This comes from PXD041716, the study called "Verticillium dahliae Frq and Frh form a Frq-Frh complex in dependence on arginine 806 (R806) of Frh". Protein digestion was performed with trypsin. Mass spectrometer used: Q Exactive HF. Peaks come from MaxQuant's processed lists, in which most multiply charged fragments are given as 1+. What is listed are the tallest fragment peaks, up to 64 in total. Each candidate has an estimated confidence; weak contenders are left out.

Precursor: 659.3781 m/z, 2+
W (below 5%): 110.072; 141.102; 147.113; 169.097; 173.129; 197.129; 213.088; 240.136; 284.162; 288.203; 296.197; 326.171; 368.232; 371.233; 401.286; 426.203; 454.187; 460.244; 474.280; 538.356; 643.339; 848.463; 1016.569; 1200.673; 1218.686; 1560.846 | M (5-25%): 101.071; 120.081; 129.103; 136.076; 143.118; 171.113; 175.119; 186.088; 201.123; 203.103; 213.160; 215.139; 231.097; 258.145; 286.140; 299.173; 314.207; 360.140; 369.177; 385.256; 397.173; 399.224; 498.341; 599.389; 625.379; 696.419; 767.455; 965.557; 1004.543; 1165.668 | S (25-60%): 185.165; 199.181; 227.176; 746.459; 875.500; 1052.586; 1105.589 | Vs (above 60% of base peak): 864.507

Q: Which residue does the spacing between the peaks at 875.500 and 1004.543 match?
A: Gap: 129.043 | Match: glutamate (E) | Residue mass: 129.043

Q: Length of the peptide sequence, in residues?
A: 11 amino acid residues.

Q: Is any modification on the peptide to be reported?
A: No.

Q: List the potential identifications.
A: VLTEEFTLPIR
Match confidence: good

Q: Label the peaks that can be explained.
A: 120.081 = F immonium | 175.119 = y1 | 185.165 = a2 | 213.160 = b2 | 288.203 = y2 | 296.197 = b3-18 | 314.207 = b3 | 360.140 = TEE internal | 368.232 = y3-17 | 385.256 = y3 | 498.341 = y4 | 599.389 = y5 | 746.459 = y6 | 875.500 = y7 | 1004.543 = y8 | 1105.589 = y9 | 1200.673 = y10-18

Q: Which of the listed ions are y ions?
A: y1, y2, y3, y4, y5, y6, y7, y8 and y9.

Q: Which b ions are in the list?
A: b2 and b3.

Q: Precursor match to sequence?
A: The calculated m/z comes out at 659.3743, for an error of +5.8 ppm.